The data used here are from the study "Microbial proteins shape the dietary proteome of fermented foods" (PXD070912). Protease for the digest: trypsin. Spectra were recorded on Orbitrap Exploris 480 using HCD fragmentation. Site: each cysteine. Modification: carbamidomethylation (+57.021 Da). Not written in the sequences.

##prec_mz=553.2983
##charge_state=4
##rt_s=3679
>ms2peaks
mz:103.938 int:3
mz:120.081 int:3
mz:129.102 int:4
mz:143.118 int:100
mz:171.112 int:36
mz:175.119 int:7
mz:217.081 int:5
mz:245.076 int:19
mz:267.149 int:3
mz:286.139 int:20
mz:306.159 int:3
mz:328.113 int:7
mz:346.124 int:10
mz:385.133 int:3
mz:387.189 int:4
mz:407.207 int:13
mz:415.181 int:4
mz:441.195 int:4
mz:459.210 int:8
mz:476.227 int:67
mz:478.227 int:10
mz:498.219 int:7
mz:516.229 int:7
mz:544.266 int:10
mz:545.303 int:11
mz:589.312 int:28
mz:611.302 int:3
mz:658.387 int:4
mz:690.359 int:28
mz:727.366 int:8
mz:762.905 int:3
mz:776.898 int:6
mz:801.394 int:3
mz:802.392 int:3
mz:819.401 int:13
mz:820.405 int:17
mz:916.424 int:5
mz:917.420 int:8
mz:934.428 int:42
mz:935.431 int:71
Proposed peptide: LPADKAVTREDAEGVIGAELR
Chance of being right: 60%
Next best: none
Precursor neutral mass: 2209.164 Da
Fragment matches:
175.119  y1
545.303  y5
658.387  y6
727.366  b14++
776.898  b15++